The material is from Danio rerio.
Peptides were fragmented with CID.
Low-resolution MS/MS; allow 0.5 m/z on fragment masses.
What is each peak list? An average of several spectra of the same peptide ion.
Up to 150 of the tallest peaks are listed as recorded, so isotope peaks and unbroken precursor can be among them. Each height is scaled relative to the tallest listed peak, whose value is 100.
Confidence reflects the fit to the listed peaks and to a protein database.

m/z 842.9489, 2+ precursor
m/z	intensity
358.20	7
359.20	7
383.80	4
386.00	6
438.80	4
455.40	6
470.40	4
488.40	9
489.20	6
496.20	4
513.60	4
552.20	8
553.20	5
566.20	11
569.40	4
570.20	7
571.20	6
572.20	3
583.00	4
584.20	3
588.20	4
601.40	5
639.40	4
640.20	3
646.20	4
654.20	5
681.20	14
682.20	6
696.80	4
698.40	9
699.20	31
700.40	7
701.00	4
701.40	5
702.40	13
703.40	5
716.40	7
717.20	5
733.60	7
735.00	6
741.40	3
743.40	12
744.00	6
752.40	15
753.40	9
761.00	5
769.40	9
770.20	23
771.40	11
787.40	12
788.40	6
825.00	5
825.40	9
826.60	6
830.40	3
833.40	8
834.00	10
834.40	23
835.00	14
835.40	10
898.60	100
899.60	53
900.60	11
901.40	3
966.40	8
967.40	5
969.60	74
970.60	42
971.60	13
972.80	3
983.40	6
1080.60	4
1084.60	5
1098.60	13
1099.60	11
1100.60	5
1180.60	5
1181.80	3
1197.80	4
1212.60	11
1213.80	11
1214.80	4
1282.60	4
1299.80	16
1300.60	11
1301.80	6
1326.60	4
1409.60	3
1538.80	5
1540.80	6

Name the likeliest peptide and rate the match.
AGAWSNEAPVTLEVLK
Est. probability: 99%
Competing matches: none

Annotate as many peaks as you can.
| m/z | ion |
|---|---|
| 358.20 | a4 |
| 359.20 | y3 |
| 488.40 | y4 |
| 570.20 | b6-NH3 |
| 601.40 | y5 |
| 698.40 | b7-H2O |
| 699.20 | b7-NH3 |
| 702.40 | y6 |
| 703.40 | y6 13C |
| 716.40 | b7 |
| 743.40 | y13(2+) |
| 769.40 | b8-H2O |
| 787.40 | b8 |
| 788.40 | b8 13C |
| 834.00 | precursor-H2O(2+) |
| 898.60 | y8 |
| 899.60 | y8 13C |
| 966.40 | b10-NH3 |
| 967.40 | b10-NH3 13C |
| 969.60 | y9 |
| 970.60 | y9 13C |
| 983.40 | b10 |
| 1080.60 | y10-H2O |
| 1084.60 | b11 |
| 1098.60 | y10 |
| 1099.60 | y10 13C |
| 1180.60 | b12-NH3 |
| 1212.60 | y11 |
| 1282.60 | y12-NH3 |
| 1299.80 | y12 |
| 1326.60 | b13 |